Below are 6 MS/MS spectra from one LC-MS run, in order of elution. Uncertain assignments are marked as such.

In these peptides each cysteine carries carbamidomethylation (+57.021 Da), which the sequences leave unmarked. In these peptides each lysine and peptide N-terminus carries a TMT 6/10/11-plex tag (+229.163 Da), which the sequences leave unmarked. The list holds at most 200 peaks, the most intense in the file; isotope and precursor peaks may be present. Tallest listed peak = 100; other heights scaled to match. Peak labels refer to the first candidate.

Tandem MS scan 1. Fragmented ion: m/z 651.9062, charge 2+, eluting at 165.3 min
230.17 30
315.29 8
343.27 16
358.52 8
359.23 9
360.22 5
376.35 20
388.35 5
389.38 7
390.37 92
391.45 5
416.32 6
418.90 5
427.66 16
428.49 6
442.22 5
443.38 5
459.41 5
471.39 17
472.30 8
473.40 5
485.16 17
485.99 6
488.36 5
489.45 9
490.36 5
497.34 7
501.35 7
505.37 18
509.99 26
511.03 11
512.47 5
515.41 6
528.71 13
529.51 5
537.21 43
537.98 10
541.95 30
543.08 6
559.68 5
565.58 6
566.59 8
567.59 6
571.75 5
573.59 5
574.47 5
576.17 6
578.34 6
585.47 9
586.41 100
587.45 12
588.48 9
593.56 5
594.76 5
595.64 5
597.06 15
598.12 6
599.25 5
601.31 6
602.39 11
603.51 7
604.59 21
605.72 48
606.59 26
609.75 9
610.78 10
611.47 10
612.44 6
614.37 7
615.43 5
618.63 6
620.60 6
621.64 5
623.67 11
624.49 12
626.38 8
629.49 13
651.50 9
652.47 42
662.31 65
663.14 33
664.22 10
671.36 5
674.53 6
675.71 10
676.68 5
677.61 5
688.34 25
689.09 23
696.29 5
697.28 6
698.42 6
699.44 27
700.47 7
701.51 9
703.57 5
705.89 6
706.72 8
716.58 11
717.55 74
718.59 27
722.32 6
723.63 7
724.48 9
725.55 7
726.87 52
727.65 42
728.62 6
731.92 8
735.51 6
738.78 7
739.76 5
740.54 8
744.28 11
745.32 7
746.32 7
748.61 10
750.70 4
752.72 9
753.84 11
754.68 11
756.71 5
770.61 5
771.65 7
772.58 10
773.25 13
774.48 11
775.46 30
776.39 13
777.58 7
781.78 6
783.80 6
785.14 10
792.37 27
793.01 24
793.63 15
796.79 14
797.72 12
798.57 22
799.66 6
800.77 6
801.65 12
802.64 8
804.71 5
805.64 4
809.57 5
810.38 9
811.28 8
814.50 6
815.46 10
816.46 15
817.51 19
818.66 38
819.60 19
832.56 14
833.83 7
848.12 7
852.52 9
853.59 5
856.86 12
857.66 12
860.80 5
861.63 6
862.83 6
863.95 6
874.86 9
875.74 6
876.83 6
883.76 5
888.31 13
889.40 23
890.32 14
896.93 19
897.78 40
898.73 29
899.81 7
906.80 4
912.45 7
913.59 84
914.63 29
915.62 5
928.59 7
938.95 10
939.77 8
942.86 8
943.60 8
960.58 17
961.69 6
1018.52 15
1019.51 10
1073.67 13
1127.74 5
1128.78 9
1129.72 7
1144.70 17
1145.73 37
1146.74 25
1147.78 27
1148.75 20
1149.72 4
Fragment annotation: nothing assigned
Assignment: unassigned

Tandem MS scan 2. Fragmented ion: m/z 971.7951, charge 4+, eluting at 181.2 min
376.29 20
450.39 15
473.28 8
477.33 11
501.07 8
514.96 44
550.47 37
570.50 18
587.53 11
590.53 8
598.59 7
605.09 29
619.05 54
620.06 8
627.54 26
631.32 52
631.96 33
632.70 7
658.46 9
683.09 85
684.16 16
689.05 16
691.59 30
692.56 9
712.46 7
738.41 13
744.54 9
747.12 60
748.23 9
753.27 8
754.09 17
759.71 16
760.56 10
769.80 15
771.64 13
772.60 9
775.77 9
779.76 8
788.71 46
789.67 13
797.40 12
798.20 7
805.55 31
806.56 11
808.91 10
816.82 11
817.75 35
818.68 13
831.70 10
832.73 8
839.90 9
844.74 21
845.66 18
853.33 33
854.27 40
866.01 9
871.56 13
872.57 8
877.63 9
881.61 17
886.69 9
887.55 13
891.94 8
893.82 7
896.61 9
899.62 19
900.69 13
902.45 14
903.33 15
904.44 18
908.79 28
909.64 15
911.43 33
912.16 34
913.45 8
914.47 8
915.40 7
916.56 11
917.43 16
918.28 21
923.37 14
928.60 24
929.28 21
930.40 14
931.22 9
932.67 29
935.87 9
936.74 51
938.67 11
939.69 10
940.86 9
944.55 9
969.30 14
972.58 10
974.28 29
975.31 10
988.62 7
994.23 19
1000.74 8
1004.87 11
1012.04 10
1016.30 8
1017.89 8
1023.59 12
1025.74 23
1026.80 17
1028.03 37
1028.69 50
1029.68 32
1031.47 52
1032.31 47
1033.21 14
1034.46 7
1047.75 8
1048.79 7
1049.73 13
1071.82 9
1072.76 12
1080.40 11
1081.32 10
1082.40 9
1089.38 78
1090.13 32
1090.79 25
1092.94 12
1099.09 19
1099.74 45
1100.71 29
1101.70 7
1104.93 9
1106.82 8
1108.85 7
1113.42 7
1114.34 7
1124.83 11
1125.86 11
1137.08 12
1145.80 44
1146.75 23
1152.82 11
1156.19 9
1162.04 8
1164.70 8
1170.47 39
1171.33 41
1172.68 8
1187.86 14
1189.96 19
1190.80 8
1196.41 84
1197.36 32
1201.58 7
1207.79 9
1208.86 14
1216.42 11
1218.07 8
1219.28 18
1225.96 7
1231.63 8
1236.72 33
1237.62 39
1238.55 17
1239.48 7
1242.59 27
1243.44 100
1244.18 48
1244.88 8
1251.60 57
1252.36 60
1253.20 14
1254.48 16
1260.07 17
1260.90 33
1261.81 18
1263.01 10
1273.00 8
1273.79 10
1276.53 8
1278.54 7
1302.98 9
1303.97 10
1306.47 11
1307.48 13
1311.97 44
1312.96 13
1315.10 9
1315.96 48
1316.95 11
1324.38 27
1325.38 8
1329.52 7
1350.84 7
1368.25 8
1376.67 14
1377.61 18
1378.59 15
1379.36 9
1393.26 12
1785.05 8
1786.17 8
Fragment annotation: 376.29 is y(1); 477.33 is y(2); 590.53 is y(3); 691.59 is y(4); 805.55 is y(5); 904.44 is y(6); 1376.67 is y(8); 974.28 is y(13) 2+; 1031.47 is y(14) 2+; 1089.38 is y(15) 2+; 1145.80 is y(16) 2+; 1196.41 is y(17) 2+; 1324.38 is y(19) 2+; 587.53 is b(1); 658.46 is b(2); 771.64 is b(3); 899.62 is b(4); 450.39 is b(4) 2+; 1028.69 is b(5); 514.96 is b(5) 2+; 550.47 is b(6) 2+; 1236.72 is b(7); 619.05 is b(7) 2+; 683.09 is b(8) 2+; 747.12 is b(9) 2+; 854.27 is b(11) 2+; 911.43 is b(12) 2+; 969.30 is b(13) 2+; 1025.74 is b(14) 2+; 1189.96 is b(17) 2+; 1254.48 is b(18) 2+; 1311.97 is b(19) 2+; 881.61 is b(4)-H2O; 1000.74 is a(5); 1099.74 is b(6) or y(25) 3+; 692.56 is y(4) M+1; 772.60 is b(3) M+1; 806.56 is y(5) M+1; 900.69 is b(4) M+1; 1029.68 is b(5) M+1
Assignment: KALQEAHQQTLDDLQAEEDKVNTLTK as its M+1 isotope
Estimated probability: 0.75
Alternatives: KALQEAHQQTLDDLQ[Deamidated]AEEDKVNTLTK (confidence 0.10); something unlisted (confidence 0.15)
A deamidated peptide is hard to tell from a heavier isotope of the unmodified one.

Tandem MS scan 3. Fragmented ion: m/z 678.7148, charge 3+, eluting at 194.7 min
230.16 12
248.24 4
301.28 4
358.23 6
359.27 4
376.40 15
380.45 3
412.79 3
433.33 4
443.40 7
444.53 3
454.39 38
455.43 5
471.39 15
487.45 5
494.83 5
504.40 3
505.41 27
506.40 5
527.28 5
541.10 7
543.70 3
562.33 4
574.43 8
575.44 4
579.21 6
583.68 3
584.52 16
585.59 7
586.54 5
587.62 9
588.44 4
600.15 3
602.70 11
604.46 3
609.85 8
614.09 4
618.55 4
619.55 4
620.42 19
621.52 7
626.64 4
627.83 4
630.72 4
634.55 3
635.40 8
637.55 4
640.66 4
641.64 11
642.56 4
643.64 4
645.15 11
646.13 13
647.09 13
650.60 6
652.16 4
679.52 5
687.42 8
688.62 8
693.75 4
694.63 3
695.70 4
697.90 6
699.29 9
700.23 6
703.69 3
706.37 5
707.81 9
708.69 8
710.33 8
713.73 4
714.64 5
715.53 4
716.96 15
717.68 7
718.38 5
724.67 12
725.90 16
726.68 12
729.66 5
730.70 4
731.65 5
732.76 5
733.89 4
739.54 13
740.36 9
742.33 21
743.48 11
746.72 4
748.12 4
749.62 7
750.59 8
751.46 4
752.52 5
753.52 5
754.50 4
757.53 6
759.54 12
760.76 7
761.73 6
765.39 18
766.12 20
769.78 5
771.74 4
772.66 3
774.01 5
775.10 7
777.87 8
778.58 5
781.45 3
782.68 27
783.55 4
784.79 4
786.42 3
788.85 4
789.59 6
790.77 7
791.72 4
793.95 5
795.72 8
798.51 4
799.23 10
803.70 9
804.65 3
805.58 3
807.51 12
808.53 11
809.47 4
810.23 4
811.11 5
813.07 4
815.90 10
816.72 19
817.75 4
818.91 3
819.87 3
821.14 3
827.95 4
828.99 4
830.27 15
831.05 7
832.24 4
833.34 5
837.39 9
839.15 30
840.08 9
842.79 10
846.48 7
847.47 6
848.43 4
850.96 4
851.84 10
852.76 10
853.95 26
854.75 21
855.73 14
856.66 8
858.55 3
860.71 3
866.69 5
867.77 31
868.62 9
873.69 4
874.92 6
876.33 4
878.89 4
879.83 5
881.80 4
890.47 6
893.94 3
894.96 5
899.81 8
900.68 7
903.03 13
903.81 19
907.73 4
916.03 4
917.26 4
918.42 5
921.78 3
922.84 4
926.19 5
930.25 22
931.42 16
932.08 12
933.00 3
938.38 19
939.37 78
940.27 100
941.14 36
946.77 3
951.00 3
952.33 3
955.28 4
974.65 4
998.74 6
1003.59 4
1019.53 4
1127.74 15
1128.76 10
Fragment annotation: 376.40 is y(1); 505.41 is y(2); 620.42 is y(3); 454.39 is y(5) 2+; 647.09 is y(8) 2+; 725.90 is y(10) 2+; 782.68 is y(11) 2+; 839.15 is y(12) 2+; 867.77 is y(13) 2+; 301.28 is b(1); 471.39 is b(3); 584.52 is b(4); 641.64 is b(5); 998.74 is b(8); 1127.74 is b(9); 765.39 is b(12) 2+; 830.27 is b(13) 2+ or y(12)-H2O 2+; 506.40 is y(2) M+1; 585.59 is b(4) M+1; 621.52 is y(3) M+1; 642.56 is b(5) M+1; 1128.76 is b(9) M+1
Assignment: AGLLGTLE[Methyl]EMRDEK
Estimated probability: 0.70
Alternatives: AGLLGTLEE[Methyl]MRDEK (confidence 0.20)
The fragments leave the site open.
Protein: Myosin-4 (Myh4, Q5SX39)

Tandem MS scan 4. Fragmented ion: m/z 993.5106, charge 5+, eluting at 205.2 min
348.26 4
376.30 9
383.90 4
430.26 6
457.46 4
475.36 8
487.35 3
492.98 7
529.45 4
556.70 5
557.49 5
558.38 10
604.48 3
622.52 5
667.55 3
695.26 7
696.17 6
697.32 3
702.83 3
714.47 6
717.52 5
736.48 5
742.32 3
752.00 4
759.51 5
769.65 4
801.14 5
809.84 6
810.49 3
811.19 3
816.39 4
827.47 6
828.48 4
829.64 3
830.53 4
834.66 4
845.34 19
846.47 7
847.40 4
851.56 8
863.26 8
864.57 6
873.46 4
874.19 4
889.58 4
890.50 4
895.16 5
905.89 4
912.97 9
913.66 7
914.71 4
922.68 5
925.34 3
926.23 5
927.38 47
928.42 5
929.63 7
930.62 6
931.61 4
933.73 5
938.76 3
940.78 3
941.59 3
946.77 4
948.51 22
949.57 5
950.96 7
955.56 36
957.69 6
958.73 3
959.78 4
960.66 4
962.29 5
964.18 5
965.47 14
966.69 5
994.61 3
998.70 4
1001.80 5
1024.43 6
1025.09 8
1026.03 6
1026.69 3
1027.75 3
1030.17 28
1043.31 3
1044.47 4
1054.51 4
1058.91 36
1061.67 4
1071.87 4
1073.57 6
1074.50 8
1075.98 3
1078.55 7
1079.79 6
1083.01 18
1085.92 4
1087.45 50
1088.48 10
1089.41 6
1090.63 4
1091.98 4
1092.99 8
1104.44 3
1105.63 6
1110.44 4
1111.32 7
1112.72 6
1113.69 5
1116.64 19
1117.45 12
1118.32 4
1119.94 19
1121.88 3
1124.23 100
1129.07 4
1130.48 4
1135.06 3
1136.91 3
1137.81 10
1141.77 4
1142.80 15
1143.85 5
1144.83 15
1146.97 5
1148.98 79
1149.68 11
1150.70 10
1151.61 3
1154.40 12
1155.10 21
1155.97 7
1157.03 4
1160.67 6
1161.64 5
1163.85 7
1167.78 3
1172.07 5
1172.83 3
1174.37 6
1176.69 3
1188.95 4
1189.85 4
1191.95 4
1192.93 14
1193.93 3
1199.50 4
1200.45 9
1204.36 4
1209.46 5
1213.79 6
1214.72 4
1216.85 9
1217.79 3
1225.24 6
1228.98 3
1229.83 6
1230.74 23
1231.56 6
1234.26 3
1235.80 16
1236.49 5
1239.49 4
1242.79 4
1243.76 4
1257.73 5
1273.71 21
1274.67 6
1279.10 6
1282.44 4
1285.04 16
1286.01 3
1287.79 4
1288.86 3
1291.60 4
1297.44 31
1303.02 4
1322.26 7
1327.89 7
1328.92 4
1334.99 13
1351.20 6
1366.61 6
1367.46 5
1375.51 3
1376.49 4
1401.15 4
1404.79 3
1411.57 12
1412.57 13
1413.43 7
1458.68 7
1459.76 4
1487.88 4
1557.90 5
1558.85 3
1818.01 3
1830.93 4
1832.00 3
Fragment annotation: 376.30 is y(1); 717.52 is y(5); 889.58 is y(7); 912.97 is y(15) 2+; 1058.91 is y(17) 2+; 1087.45 is y(18) 2+; 1154.40 is y(27) 3+; 1285.04 is y(30) 3+; 487.35 is b(3); 558.38 is b(4); 1112.72 is b(9); 1230.74 is y(29) 3+ or b(29)-H2O 3+; 1113.69 is b(9) M+1
Assignment: EGAAHAFAQYN[Deamidated]LDQFTPVKIEGYEDQVLITEHGDLGNGK
Estimated probability: 0.40
Alternatives: something unlisted (confidence 0.60)

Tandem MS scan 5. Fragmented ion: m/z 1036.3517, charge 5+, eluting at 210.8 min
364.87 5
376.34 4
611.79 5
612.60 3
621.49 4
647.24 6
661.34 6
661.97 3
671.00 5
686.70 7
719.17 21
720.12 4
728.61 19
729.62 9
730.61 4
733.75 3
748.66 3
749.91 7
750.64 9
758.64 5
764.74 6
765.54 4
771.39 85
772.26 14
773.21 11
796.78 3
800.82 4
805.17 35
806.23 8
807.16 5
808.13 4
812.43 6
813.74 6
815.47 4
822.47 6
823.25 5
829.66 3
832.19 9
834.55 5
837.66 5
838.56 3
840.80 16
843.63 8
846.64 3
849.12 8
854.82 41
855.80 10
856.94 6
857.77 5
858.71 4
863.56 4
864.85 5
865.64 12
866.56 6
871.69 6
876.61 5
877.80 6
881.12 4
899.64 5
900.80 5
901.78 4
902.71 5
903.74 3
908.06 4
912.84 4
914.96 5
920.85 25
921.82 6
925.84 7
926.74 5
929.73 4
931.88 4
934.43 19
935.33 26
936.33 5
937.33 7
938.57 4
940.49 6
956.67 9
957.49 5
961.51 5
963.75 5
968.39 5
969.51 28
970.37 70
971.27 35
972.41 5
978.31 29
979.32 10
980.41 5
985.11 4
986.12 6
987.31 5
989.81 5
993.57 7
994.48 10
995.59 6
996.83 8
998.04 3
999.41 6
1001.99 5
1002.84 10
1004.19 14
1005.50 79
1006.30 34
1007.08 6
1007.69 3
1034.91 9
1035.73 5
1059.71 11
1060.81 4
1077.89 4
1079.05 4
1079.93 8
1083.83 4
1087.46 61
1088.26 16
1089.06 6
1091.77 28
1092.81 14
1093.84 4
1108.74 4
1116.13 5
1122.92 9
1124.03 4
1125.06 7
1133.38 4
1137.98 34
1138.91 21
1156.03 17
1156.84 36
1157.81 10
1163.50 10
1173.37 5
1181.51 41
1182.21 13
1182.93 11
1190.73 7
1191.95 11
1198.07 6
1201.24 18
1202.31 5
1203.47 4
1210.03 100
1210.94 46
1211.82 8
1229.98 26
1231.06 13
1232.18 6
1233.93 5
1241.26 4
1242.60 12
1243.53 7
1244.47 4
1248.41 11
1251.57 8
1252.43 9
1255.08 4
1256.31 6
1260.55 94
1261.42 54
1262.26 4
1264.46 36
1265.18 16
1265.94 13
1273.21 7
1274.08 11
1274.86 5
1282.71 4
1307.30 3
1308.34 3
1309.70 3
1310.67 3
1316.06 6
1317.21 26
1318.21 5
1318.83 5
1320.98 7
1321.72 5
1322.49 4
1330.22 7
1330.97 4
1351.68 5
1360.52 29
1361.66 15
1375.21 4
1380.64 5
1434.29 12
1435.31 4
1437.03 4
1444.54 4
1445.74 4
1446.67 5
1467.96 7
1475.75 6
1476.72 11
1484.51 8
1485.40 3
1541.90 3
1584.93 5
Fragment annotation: 728.61 is y(4); 843.63 is y(5); 1181.51 is y(17) 2+; 1210.03 is y(18) 2+; 1260.55 is y(19) 2+; 1317.21 is y(20) 2+; 1434.29 is y(22) 2+; 956.67 is y(22) 3+; 750.64 is b(4); 865.64 is b(5); 1321.72 is b(7); 719.17 is b(8) 2+; 805.17 is b(10) 2+; 854.82 is b(11) 2+; 934.43 is b(12) 2+; 978.31 is b(13) 2+; 1091.77 is b(15) 2+; 1156.03 is b(16) 2+; 1476.72 is b(9)-NH3 or y(34) 3+; 729.62 is y(4) M+1; 866.56 is b(5) M+1
Assignment: M[Oxidation]FIIDKVDGDVCSLNEFSITGSTYAPEGEVLKN[Deamidated]DKPVR
Estimated probability: 0.75
Alternatives: something unlisted (confidence 0.25)

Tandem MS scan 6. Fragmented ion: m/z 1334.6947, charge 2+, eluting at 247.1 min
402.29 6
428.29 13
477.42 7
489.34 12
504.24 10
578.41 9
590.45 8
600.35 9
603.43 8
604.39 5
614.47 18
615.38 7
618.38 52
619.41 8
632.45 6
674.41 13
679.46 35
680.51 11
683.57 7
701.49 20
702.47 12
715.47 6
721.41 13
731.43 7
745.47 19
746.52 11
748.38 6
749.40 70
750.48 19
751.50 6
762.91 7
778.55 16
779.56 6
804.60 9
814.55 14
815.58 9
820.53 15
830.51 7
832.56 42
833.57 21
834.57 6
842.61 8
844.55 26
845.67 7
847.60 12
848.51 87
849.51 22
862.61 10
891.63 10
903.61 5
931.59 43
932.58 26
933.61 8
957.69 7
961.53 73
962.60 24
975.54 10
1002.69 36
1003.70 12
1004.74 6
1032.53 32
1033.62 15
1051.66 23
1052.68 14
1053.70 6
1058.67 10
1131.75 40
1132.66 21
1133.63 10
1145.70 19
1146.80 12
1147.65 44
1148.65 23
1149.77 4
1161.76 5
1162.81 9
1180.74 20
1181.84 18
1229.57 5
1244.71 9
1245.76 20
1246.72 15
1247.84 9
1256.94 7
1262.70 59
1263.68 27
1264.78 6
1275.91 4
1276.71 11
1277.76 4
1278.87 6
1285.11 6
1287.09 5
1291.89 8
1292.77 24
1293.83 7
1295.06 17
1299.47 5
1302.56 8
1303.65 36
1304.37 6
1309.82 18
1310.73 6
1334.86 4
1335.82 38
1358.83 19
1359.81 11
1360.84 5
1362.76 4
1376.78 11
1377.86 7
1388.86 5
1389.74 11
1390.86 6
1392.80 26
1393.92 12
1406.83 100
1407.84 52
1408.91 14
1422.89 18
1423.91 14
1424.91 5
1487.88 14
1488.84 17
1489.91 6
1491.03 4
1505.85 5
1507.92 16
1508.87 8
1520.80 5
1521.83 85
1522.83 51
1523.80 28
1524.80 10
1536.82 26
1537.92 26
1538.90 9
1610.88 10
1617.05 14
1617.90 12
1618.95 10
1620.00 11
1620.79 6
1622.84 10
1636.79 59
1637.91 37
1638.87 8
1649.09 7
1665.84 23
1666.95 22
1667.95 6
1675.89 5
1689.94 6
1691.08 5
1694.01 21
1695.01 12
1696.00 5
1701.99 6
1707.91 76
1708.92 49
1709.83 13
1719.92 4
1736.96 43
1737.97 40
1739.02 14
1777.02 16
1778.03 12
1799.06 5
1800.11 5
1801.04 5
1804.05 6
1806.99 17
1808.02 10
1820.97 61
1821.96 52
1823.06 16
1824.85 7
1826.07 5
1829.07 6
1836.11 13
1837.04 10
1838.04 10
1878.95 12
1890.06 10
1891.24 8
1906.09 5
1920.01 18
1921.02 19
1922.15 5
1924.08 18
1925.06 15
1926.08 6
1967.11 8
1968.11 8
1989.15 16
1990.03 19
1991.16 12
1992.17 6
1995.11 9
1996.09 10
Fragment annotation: 477.42 is y(2); 578.41 is y(3); 679.46 is y(4); 778.55 is y(5); 891.63 is y(6); 1051.66 is y(7); 1180.74 is y(8); 1309.82 is y(9); 1422.89 is y(10); 1537.92 is y(11); 1666.95 is y(12); 1737.97 is y(13); 1837.04 is y(14); 428.29 is b(2); 614.47 is b(3); 701.49 is b(4); 832.56 is b(5); 931.59 is b(6); 1002.69 is b(7); 1131.75 is b(8); 1488.84 is b(11); 1292.77 is y(9)-NH3; 1520.80 is y(11)-NH3; 1719.92 is y(13)-H2O; 683.57 is b(4)-H2O; 814.55 is b(5)-H2O; 804.60 is a(5); 903.61 is a(6); 615.38 is b(3) M+1; 680.51 is y(4) M+1; 702.47 is b(4) M+1; 779.56 is y(5) M+1; 815.58 is b(5)-H2O M+1; 833.57 is b(5) M+1; 932.58 is b(6) M+1; 1003.70 is b(7) M+1; 1052.68 is y(7) M+1; 1132.66 is b(8) M+1; 1181.84 is y(8) M+1; 1293.83 is y(9)-NH3 M+1; 1310.73 is y(9) M+1; 1423.91 is y(10) M+1; 1489.91 is b(11) M+1; 1538.90 is y(11) M+1; 1667.95 is y(12) M+1; 1739.02 is y(13) M+1; 1838.04 is y(14) M+1
Assignment: VVWSMVAEN[Deamidated]LEECIVTTTK
Estimated probability: 0.65
Alternatives: VVWSMVAENLEECIVTTTK as its M+1 isotope (confidence 0.25)
A deamidated peptide is hard to tell from a heavier isotope of the unmodified one.
Protein: Titin (Ttn, A2ASS6)

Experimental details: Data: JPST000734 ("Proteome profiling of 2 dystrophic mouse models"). The sample derives from Mus musculus. The sample: strain: C57BL/6 background; material: tibialis anterior muscle; health: mixed: healthy and Duchenne muscular dystrophy models; time: 16 weeks of age; multiplexed genotypes: wild type, mdx, mdx52 (3 mice each). Proteins were digested with trypsin. Acquisition: CID on Q Exactive. Fragments were measured at unit resolution, so match them within 0.5 m/z.